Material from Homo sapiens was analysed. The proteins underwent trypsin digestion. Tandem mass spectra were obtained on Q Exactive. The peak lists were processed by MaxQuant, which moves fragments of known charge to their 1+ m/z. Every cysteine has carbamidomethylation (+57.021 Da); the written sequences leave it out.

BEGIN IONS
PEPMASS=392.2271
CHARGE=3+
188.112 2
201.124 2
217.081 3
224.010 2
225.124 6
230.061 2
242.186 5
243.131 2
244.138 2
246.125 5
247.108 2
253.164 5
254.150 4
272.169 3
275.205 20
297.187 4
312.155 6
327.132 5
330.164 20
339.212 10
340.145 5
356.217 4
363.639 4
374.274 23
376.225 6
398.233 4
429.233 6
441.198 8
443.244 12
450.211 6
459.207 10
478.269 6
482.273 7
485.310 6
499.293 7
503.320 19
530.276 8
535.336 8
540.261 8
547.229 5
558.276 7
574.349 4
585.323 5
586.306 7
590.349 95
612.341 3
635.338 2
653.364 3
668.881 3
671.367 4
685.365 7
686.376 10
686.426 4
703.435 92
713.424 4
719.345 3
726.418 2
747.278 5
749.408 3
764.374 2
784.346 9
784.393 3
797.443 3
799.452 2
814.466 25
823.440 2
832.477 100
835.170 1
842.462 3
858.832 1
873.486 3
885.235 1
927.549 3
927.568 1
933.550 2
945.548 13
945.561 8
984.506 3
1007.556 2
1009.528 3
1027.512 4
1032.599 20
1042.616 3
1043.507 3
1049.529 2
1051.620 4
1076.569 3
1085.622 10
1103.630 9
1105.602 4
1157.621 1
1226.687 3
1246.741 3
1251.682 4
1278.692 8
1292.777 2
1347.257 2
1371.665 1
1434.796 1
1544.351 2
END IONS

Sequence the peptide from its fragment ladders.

At charge 3+, a precursor m/z of 392.2271 gives a neutral mass of 1173.659 Da.

y ladder, read from the C-terminal end, beginning with water plus a proton (19.018):
y2 275.205: +256.187 = maybe K + K
y3 374.274: +99.069 = V
y4 503.320: +129.046 = E
y5 590.349: +87.029 = S
y6 703.435: +113.086 = L/I
y7 832.477: +129.042 = E
y8 945.561: +113.084 = L/I
y9 1032.599: +87.038 = S
y10 1103.630: +71.031 = A
Remaining mass between the last y ion and MH+: 71.04 = A

Together the steps give AASLELSEV{256.187}, with each open stretch written as its mass. Any L could be I.

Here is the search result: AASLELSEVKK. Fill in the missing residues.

256.187: KK, 256.190 by calculation
Calculated mass 1173.661 Da; observed 1173.659 Da.

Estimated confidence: high, 99%
Assignments: internal SL 201.124, internal SE 217.081, y2 275.205, internal SLE-H2O 312.155, internal SLE 330.164, internal LEL 356.217, y3 374.274, internal LSEV 429.233, internal ELSE 459.207, y4-H2O 485.310, y4 503.320, b6 585.323, y5 590.349, y6 703.435, y7-H2O 814.466, y7 832.477, y8-H2O 927.549, y8 945.561, y9 1032.599, y10-H2O 1085.622, y10 1103.630